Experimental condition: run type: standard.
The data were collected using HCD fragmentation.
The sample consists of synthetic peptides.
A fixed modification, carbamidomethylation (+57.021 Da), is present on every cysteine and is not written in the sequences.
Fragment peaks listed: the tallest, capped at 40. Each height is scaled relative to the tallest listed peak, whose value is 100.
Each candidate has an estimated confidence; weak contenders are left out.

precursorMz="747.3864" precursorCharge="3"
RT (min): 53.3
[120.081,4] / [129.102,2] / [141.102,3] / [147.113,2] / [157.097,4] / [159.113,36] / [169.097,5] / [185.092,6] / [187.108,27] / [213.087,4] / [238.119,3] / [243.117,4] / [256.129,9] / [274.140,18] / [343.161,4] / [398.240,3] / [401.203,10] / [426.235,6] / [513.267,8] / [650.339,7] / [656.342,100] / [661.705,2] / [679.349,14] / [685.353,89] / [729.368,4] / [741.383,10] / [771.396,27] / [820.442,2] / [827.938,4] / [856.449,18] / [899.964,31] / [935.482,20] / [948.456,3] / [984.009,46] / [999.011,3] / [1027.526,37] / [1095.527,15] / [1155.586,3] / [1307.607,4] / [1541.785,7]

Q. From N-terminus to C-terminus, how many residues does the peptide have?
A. Number of residues: 21.

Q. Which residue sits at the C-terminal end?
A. Lysine, written K.

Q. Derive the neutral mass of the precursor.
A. It is 2239.137 Da, since (m/z − 1.00728) × 3 gives that value.

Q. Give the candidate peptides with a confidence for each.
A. SVSPASGLPAAFSTFEWMKVK
Confidence in the match: 0.99
Also possible: none

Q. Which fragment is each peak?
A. imm F (120.081), y1-H2O (129.102), y1 (147.113), int. SP-CO (157.097), a2 (159.113), b2-H2O (169.097), int. SP (185.092), b2 (187.108), b3-H2O (256.129), b3 (274.140), int. SPAS (343.161), int. PASGL (426.235), y18^3+ (656.342), y19^3+ (685.353), p-H2O^3+ (741.383), y13^2+ (771.396), y6 (820.442), y14^2+ (827.938), y15^2+ (856.449), y16^2+ (899.964), y17^2+ (935.482), y18^2+ (984.009), y19^2+ (1027.526), y9 (1155.586), y13 (1541.785)